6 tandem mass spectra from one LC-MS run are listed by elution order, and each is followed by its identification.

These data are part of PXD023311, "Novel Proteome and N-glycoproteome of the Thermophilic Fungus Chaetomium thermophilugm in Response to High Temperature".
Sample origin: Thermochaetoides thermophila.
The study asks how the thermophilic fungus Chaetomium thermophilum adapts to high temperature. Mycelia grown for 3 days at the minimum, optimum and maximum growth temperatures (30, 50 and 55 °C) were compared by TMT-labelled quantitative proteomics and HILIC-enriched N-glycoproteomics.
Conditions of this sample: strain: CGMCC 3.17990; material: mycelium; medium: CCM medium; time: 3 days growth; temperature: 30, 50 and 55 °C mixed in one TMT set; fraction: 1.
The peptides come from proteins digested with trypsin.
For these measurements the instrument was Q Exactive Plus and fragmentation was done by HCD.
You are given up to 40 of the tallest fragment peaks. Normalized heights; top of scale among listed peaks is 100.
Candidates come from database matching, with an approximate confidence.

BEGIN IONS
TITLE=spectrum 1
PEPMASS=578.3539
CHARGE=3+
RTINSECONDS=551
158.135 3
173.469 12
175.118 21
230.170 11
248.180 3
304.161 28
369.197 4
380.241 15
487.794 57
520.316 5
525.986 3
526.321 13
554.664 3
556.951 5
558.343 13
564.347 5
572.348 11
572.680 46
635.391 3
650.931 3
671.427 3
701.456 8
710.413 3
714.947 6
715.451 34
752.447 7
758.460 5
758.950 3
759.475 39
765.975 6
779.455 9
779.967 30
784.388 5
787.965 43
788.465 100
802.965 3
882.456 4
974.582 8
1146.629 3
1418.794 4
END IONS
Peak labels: y1 (175.118) | y2 (304.161) | y6 (974.582) | y6 2+ (487.794) | y8 (1146.629) | b3 (759.475) | b3 2+ (380.241) | b6 2+ (650.931) | b7 2+ (715.451) | b8 2+ (779.967) | p-H2O 3+ (572.348) | p-NH3 3+ (572.680) | int(AK(tmt)E) (558.343) | int(IAK(tmt)E) (671.427) | intact tag (230.170)
Peptide call: (tmt)-K(tmt)GDIAK(tmt)EER (firm, 99%)

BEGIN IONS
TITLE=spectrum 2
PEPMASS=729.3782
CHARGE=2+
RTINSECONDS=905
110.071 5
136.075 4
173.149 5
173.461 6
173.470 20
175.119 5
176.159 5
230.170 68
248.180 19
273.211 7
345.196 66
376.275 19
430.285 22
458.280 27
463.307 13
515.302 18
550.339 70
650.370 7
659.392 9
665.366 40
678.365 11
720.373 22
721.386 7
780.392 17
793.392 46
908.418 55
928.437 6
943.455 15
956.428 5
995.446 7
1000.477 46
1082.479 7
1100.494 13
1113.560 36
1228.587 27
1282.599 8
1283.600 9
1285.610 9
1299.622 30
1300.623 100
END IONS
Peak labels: y1 (376.275) | y2 (463.307) | y3 (550.339) | y4 (665.366) | y5 (780.392) | y6 (943.455) | y7 (1000.477) | y8 (1113.560) | b1 (345.196) | b2 (458.280) | b3 (515.302) | b4 (678.365) | b5 (793.392) | b6 (908.418) | b7 (995.446) | b8 (1082.479) | a2 (430.285) | a4 (650.370) | p-H2O 2+ (720.373) | imm. Y (136.075) | intact tag (230.170)
Peptide call: (tmt)-DIGYDDSSK(tmt) (firm, 99%)

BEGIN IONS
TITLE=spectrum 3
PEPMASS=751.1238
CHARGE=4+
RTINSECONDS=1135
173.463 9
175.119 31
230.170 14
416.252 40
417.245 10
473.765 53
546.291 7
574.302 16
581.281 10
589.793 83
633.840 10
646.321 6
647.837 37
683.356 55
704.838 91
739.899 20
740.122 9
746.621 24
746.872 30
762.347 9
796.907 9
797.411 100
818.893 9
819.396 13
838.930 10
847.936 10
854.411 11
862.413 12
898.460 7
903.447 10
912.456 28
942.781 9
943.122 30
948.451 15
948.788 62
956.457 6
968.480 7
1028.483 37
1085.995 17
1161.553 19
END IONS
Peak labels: y1 (175.119) | y3 (417.245) | y4 (546.291) | y9 2+ (589.793) | y11 2+ (704.838) | y12 2+ (762.347) | y13 2+ (818.893) | y14 2+ (854.411) | y16 2+ (956.457) | y18 2+ (1028.483) | y19 2+ (1085.995) | b3 2+ (416.252) | b4 2+ (473.765) | b7 2+ (574.302) | b8 2+ (647.837) | b9 2+ (683.356) | b10 2+ (739.899) | b11 2+ (797.411) | b12 2+ (847.936) | b13 2+ (912.456) | b18 3+ (819.396) | b19 3+ (862.413) | b21 3+ (943.122) | y9-NH3 (1161.553) | y9-NH3 2+ (581.281) | b12-H2O 2+ (838.930) | b13-H2O 2+ (903.447) | p-H2O 4+ (746.621) | p-NH3 4+ (746.872) | intact tag (230.170)
Peptide call: (tmt)-K(tmt)EDDGSGFALDTEPYSREEIER (firm, 99%)

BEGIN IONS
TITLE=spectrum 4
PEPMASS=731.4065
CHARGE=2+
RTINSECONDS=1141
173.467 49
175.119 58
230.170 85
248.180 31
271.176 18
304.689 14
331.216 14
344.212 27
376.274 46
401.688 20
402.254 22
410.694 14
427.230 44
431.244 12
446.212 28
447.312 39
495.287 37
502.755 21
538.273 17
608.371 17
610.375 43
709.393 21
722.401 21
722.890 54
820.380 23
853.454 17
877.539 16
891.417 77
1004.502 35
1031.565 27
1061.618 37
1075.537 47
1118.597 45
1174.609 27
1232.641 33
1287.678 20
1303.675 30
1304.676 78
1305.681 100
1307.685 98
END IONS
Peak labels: y1 (175.119) | y10 (1031.565) | y11 (1118.597) | b1 (344.212) | b2 (431.244) | b6 (820.380) | b7 (891.417) | b8 (1004.502) | b9 (1075.537) | b10 (1174.609) | y2-NH3 (271.176) | p-H2O 2+ (722.401) | p-NH3 2+ (722.890) | intact tag (230.170)
Peptide call: (tmt)-NSGC(cam)TAAIAVLR (firm, 99%)

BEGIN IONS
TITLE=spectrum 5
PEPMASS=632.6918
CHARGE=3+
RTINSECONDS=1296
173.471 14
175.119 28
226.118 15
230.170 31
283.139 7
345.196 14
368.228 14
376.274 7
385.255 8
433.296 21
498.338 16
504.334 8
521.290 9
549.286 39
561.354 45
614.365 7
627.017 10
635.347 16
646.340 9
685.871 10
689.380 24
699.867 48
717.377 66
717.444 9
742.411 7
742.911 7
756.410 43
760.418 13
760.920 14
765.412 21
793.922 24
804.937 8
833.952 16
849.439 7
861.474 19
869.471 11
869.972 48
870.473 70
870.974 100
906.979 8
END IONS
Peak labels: y1 (175.119) | y3 (385.255) | y4 (498.338) | y8 2+ (614.365) | y10 2+ (760.418) | b6 2+ (635.347) | b7 2+ (699.867) | b8 2+ (756.410) | b9 2+ (804.937) | b10 2+ (861.474) | y3-NH3 (368.228) | p-NH3 3+ (627.017) | intact tag (230.170) | y10 2+ iso1 (760.920)
Peptide call: (tmt)-FYENK(tmt)EELPLR (firm, 99%)

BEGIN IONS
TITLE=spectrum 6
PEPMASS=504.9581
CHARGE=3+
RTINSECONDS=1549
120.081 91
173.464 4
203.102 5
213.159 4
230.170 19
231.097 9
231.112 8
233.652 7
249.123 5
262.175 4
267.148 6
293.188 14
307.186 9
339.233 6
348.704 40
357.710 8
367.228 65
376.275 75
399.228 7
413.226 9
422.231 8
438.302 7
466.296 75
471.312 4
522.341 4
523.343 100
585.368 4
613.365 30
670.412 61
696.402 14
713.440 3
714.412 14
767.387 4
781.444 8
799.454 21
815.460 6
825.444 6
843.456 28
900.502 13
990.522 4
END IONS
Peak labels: y1 (376.275) | y2 (523.343) | y2 2+ (262.175) | y3 (670.412) | y4 (799.454) | y5 (900.502) | b1 (367.228) | b2 (466.296) | b2 2+ (233.652) | b3 (613.365) | b3 2+ (307.186) | b4 (714.412) | b4 2+ (357.710) | b5 (843.456) | b5 2+ (422.231) | b6 (990.522) | y4-H2O (781.444) | b4-H2O (696.402) | b4-H2O 2+ (348.704) | b5-H2O (825.444) | b5-H2O 2+ (413.226) | a1 (339.233) | a2 (438.302) | a3 (585.368) | a5 (815.460) | int(TE-CO) (203.102) | int(TE) (231.097) | int(FT-H2O) (231.112) | int(FT) (249.123) | imm. F (120.081) | intact tag (230.170)
Peptide call: (tmt)-HVFTEFFK(tmt) (firm, 99%)